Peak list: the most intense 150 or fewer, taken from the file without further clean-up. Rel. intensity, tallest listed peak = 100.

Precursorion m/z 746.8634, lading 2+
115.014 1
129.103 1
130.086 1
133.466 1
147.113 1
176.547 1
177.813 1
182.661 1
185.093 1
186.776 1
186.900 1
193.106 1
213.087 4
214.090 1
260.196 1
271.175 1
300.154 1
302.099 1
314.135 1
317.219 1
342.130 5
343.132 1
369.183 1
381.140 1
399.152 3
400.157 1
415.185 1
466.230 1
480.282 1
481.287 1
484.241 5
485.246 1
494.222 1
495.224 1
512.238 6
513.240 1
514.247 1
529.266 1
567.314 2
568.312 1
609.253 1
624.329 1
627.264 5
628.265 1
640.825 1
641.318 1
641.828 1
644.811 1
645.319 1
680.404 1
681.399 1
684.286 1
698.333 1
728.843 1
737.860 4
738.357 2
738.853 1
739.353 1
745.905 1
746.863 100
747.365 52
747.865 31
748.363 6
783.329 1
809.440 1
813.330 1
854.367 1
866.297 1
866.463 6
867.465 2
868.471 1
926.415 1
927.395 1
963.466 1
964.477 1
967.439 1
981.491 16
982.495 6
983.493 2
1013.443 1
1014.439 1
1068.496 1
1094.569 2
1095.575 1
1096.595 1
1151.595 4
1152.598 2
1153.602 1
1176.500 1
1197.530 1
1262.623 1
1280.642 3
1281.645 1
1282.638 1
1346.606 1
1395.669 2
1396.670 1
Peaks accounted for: 147.113 (y1) | 260.196 (y2) | 317.219 (y3) | 480.282 (y4) | 567.314 (y5) | 680.404 (y6) | 809.440 (y7) | 866.463 (y8) | 981.491 (y9) | 1094.569 (y10) | 1151.595 (y11) | 1280.642 (y12) | 640.825 (y12^2) | 1395.669 (y13) | 698.333 (y13^2) | 213.087 (b2) | 342.130 (b3) | 399.152 (b4) | 512.238 (b5) | 627.264 (b6) | 684.286 (b7) | 813.330 (b8) | 926.415 (b9) | 1013.443 (b10) | 1176.500 (b11) | 1346.606 (b13) | 129.103 (y1-H2O) | 130.086 (y1-NH3) | 964.477 (y9-NH3) | 1262.623 (y12-H2O) | 381.140 (b4-H2O) | 494.222 (b5-H2O) | 609.253 (b6-H2O) | 185.093 (a2) | 314.135 (a3) | 484.241 (a5) | 737.860 (precursor-H2O^2) | 746.863 (precursor^2) | 300.154 (int. EGL) | 302.099 (int. DEG) | 415.185 (int. DEGL) | 214.090 (b2 iso1) | 343.132 (b3 iso1) | 400.157 (b4 iso1) | 481.287 (y4 iso1) | 485.246 (a5 iso1) | 513.240 (b5 iso1) | 514.247 (b5 iso2) | 568.312 (y5 iso1) | 628.265 (b6 iso1) | 738.357 (precursor-H2O^2 iso1) | 738.853 (precursor-H2O^2 iso2) | 739.353 (precursor-H2O^2 iso3) | 747.365 (precursor^2 iso1) | 747.865 (precursor^2 iso2) | 748.363 (precursor^2 iso3) | 867.465 (y8 iso1) | 868.471 (y8 iso2) | 982.495 (y9 iso1) | 983.493 (y9 iso2) | 1014.439 (b10 iso1) | 1095.575 (y10 iso1) | 1152.598 (y11 iso1) | 1153.602 (y11 iso2) | 1281.645 (y12 iso1) | 1282.638 (y12 iso2) | 1396.670 (y13 iso1)
Potential peptides:
1) PDEGLN[+0.9840]GEISYGIK (0.99)
Modified residues: deamidation on N6; Precursor error: +2.0 ppm; Bonds covered: 13 of 13; Protein match: Protocadherin alpha-12 (PCDHA12, Q9UN75); Protein's organism: Homo sapiens; Neutral mass: 1491.712 Da; Stretches of unproven order: none

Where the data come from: The sample was sourced from Homo sapiens. Fragmentation = HCD.